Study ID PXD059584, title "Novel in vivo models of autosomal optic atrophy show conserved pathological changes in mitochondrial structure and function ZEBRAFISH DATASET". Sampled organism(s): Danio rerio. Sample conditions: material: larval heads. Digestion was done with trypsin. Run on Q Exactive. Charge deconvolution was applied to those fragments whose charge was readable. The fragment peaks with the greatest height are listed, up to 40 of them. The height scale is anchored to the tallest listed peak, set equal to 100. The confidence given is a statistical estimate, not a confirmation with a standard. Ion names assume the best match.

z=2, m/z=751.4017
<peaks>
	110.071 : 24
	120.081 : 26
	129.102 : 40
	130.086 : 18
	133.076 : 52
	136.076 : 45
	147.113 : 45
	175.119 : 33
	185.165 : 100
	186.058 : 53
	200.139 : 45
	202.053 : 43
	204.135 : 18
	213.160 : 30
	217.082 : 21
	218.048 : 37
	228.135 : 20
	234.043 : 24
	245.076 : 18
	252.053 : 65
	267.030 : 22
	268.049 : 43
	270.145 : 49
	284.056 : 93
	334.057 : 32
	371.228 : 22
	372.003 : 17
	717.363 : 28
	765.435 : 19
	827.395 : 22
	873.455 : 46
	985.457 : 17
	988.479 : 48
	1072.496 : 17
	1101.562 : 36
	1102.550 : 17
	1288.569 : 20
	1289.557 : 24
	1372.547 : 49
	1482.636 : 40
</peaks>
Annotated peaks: y1 (175.119); y6 (717.363); y8 (873.455); y9 (988.479); y10 (1101.562); b3-H2O (270.145)
Top hit: VSTIIDGVQASQQR, 90%
PTMs: none | Theoretical neutral mass: 1500.7896 Da | Share of listed intensity explained: 17% | Taxon: Danio rerio | Neutral mass: 1500.789 Da | Order taken from the database: V1-I4, G7-V8, Q9-Q13